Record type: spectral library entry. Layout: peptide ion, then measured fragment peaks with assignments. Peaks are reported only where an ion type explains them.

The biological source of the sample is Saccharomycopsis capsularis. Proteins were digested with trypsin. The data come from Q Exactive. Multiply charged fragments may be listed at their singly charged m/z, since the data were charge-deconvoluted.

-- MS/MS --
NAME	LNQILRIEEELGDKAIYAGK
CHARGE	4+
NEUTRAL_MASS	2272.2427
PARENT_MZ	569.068
| Product m/z | Abundance | Ion |
| ----- | ----- | ----- |
| 101.07 | 151 | imm(Q) |
| 102.05 | 171 | imm(E) |
| 129.10 | 1000 | y1-H2O+ |
| 130.09 | 288 | y1-NH3+ |
| 136.08 | 304 | imm(Y) |
| 147.11 | 311 | y1+ |
| 186.12 | 139 | y2-H2O+ |
| 187.11 | 85 | y2-NH3+ |
| 200.14 | 137 | a2+ |
| 204.13 | 506 | y2+ |
| 211.11 | 240 | b2-NH3+ |
| 228.13 | 255 | b2+ |
| 243.11 | 151 | int(NQ) |
| 275.17 | 300 | y3+ |
| 339.16 | 102 | b3-NH3+ |
| 356.19 | 87 | b3+ |
| 438.23 | 231 | y4+ |
| 551.31 | 128 | y5+ |
| 622.35 | 281 | y6+ |
| 750.45 | 164 | y7+ |
| 865.47 | 95 | y8+ |
| 922.49 | 493 | y9+ |
| 959.53 | 107 | y17++ |
| 1035.58 | 258 | y10+ |
| 1691.89 | 140 | y15+ |
| 1804.97 | 571 | y16+ |
| 1918.06 | 270 | y17+ |
| 2029.10 | 268 | y18-NH3+ |
| 2046.12 | 210 | y18+ |
| 2160.15 | 366 | y19+ |
Confidence in the match: very strong, 99%

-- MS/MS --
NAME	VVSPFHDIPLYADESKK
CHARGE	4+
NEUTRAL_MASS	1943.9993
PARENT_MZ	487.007
| Product m/z | Abundance | Ion |
| ----- | ----- | ----- |
| 110.07 | 113 | imm(H) |
| 120.08 | 54 | imm(F) |
| 129.10 | 494 | y1-H2O+ |
| 136.08 | 1000 | imm(Y) |
| 147.11 | 146 | y1+ |
| 157.10 | 59 | int(SP-CO) |
| 171.15 | 697 | a2+ |
| 183.15 | 205 | int(IP-CO) |
| 185.09 | 54 | int(SP) |
| 199.14 | 191 | b2+ |
| 211.14 | 80 | int(IP) |
| 216.13 | 211 | int(SK) |
| 245.08 | 44 | int(DE) |
| 253.09 | 92 | int(HD) |
| 275.21 | 65 | y2+ |
| 362.24 | 135 | y3+ |
| 366.17 | 63 | int(HDI) |
| 473.27 | 44 | y4-H2O+ |
| 491.28 | 99 | y4+ |
| 497.21 | 117 | int(PFHD) |
| 606.31 | 172 | y5+ |
| 610.29 | 92 | int(PFHDI) |
| 677.34 | 285 | y6+ |
| 840.41 | 383 | y7+ |
| 1050.54 | 45 | y9+ |
Confidence in the match: very strong, 99%

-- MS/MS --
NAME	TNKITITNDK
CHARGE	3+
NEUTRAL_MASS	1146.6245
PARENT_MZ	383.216
| Product m/z | Abundance | Ion |
| ----- | ----- | ----- |
| 129.10 | 1000 | y1-H2O+ |
| 130.09 | 235 | y1-NH3+ |
| 147.11 | 356 | y1+ |
| 216.10 | 141 | b2+ |
| 230.11 | 118 | y4-H2O++ |
| 262.14 | 354 | y2+ |
| 331.12 | 72 | int(TND) |
| 359.15 | 125 | y3-NH3+ |
| 376.18 | 160 | y3+ |
| 477.23 | 589 | y4+ |
| 590.31 | 146 | y5+ |
| 691.36 | 159 | y6+ |
| 804.44 | 84 | y7+ |
Confidence in the match: very strong, 99%

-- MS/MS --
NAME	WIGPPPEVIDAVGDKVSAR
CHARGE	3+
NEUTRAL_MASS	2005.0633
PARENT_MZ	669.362
| Product m/z | Abundance | Ion |
| ----- | ----- | ----- |
| 127.09 | 351 | int(GP-CO) |
| 155.08 | 344 | int(GP) |
| 159.09 | 328 | imm(W) |
| 175.12 | 93 | y1+ |
| 195.11 | 48 | int(PP) |
| 227.10 | 65 | int(PE) |
| 252.13 | 91 | int(GPP) |
| 272.18 | 825 | a2+ |
| 300.17 | 88 | b2+ |
| 324.16 | 47 | int(PPE) |
| 326.17 | 60 | int(PEV) |
| 560.35 | 153 | y5+ |
| 732.40 | 155 | y7+ |
| 902.50 | 139 | y9+ |
| 1017.53 | 100 | y10+ |
| 1130.62 | 90 | y11+ |
| 1229.67 | 46 | y12+ |
| 1455.77 | 330 | y14+ |
| 1552.83 | 1000 | y15+ |
| 1649.89 | 312 | y16+ |
| 1706.90 | 301 | y17+ |
Confidence in the match: very strong, 99%